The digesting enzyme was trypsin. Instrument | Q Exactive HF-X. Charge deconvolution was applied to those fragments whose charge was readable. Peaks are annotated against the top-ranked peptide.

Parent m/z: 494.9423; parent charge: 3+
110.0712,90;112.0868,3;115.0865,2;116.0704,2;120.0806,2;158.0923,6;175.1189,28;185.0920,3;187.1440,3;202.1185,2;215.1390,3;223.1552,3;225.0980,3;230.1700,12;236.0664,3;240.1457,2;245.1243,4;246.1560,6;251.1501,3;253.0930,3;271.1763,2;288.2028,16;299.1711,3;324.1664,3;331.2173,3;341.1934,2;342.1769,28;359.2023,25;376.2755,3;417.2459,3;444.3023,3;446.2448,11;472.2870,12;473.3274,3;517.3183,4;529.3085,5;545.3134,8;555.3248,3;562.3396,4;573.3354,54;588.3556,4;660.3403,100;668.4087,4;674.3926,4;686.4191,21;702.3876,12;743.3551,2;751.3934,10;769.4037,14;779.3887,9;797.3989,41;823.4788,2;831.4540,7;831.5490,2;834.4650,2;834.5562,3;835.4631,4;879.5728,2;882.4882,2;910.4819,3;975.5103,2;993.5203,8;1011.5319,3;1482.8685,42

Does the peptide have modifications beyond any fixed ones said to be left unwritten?
Yes - a TMT 6/10/11-plex tag on the N-terminus.

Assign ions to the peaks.
110.0712 immonium H; 112.0868 immonium R-17; 158.0923 y1-17; 175.1189 y1; 185.0920 PS internal; 187.1440 LT-28 internal; 215.1390 LT internal; 223.1552 HL-28 internal; 225.0980 DH-28 internal; 230.1700 tag ion; 245.1243 y2-17; 251.1501 HL internal; 253.0930 DH internal; 331.2173 a1; 341.1934 y3-18; 342.1769 y3-17; 359.2023 y3; 446.2448 b2; 472.2870 y4; 517.3183 a3; 545.3134 b3; 555.3248 y5-18; 573.3354 y5; 660.3403 b4; 668.4087 y6-18; 686.4191 y6; 769.4037 a5; 779.3887 b5-18; 797.3989 b5; 823.4788 y7; 882.4882 a6; 910.4819 b6; 993.5203 b7-18; 1011.5319 b7

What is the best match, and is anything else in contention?
* [TMT6plex]-ESVDHLTIPSR, very strong